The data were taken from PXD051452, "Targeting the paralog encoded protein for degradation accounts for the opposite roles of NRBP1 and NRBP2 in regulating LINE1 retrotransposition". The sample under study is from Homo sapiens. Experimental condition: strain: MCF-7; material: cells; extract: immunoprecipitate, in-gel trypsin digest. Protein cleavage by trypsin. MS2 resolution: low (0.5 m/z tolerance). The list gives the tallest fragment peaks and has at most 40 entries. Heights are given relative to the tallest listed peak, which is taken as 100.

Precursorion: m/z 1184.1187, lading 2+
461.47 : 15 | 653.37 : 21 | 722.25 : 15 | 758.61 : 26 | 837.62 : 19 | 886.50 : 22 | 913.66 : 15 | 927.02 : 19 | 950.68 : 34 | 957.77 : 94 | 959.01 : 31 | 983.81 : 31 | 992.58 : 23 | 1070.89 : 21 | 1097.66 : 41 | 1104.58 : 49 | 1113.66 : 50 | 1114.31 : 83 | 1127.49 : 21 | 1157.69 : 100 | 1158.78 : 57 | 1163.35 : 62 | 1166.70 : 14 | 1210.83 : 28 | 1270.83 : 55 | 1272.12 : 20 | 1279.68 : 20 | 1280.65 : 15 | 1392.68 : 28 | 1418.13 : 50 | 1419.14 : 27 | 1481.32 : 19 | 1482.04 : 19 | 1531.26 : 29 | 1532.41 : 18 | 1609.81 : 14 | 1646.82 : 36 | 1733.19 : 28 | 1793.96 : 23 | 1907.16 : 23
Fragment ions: 461.47 (y5), 758.61 (y8), 886.50 (y9), 957.77 (y10), 1070.89 (y11), 1157.69 (y12), 1270.83 (y13), 1418.13 (y14), 1531.26 (y15), 1733.19 (y17), 1113.66 (y22^2), 722.25 (b7), 837.62 (b8), 950.68 (b9), 1097.66 (b10), 1210.83 (b11), 1482.04 (b14), 1609.81 (b15), 1793.96 (b17), 1907.16 (b18), 1279.68 (b12-18), 1392.68 (b13-18), 1158.78 (y12 13C), 1280.65 (b12-18 13C), 1419.14 (y14 13C), 1532.41 (y15 13C)
Peptide call: [+26.0157]-DGADIHSDLFISIAQALLGGTAR (prob. 0.80)
Neutral mass: 2366.223 Da